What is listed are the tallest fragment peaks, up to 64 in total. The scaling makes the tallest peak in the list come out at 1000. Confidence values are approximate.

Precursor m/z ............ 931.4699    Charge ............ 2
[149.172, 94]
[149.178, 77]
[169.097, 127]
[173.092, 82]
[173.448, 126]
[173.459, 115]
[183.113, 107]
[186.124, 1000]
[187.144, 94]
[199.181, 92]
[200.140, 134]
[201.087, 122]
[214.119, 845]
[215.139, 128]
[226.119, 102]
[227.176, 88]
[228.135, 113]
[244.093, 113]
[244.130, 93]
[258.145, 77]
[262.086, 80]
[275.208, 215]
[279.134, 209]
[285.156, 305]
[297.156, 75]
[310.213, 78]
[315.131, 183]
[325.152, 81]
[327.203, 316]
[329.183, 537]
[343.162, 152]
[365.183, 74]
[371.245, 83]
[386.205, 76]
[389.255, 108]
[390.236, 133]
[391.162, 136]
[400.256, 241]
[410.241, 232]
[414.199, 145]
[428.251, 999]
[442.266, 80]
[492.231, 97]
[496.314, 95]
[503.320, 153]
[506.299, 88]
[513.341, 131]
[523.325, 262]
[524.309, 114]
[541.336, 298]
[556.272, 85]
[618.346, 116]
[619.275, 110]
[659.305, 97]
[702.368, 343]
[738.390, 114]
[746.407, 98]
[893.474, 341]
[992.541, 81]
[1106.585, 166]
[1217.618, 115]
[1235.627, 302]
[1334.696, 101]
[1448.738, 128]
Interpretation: NVAENVENVFQDLDKK
Posterior probability: 99%
Mods: none
Calculated mass: 1860.9218 Da
Precursor mass error: +1.9 ppm
Intensity explained: 42%
Taxon: Fusobacterium nucleatum
Precursor neutral mass: 1860.925 Da
Order not fixed by the main ion series: N1-V2
Peak identities:
186.124	a2
214.119	b2
275.208	y2
285.156	b3
315.131	int(AEN)
325.152	int(ENV-18)
343.162	int(ENV)
386.205	a4
390.236	y3
391.162	int(FQD)
414.199	b4
503.320	y4
618.346	y5
746.407	y6
893.474	y7
992.541	y8
1106.585	y9
1217.618	y10-18
1235.627	y10
1334.696	y11
1448.738	y12

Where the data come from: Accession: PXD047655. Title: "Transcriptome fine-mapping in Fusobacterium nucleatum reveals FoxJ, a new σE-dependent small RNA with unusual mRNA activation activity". The sample is from Fusobacterium nucleatum subsp. nucleatum ATCC 23726. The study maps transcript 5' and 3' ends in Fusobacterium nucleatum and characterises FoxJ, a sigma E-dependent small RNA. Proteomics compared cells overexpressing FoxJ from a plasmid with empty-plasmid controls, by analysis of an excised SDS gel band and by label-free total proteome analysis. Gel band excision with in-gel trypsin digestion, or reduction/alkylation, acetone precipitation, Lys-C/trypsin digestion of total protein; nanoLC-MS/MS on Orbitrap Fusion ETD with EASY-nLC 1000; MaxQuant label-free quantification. Proteins were subjected to digestion with trypsin. Acquired on Orbitrap Fusion with HCD.